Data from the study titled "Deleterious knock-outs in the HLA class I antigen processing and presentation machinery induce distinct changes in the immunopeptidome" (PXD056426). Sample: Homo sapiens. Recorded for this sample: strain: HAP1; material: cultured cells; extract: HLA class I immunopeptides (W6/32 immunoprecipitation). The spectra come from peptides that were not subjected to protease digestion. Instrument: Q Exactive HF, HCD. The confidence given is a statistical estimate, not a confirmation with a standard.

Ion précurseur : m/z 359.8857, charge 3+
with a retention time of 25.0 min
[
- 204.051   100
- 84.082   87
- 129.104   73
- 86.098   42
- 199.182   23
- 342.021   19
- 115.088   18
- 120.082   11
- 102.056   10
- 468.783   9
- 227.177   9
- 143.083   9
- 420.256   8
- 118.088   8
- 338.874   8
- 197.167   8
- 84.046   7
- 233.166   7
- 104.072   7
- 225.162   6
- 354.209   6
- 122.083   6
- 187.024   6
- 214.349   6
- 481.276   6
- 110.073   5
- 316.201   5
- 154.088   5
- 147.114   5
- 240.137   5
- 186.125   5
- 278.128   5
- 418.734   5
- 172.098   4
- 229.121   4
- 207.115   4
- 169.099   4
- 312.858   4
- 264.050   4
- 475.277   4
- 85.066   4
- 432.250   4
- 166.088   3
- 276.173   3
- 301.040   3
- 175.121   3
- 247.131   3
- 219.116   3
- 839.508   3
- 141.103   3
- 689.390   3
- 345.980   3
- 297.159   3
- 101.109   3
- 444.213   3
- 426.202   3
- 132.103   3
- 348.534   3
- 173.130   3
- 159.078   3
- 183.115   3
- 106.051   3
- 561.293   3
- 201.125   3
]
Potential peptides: {"KLFKEGKEV": "very strong"}
Molecular formula: C50H84N12O14; Precursor error: +11.4 ppm; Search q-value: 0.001; Protein's organism: Homo sapiens; Observed mass: 1076.635 Da
Fragment annotation: 84.082 is K-17 immonium; 86.098 is L/I immonium; 120.082 is F immonium; 102.056 is E immonium; 118.088 is y1; 84.046 is E-18 immonium; 225.162 is b2-17; 354.209 is p-17^3; 186.125 is b3-18^2; 418.734 is y7^2; 229.121 is y2-18; 475.277 is y8^2; 432.250 is y4; 247.131 is y2; 689.390 is y6; 101.109 is a1; 561.293 is y5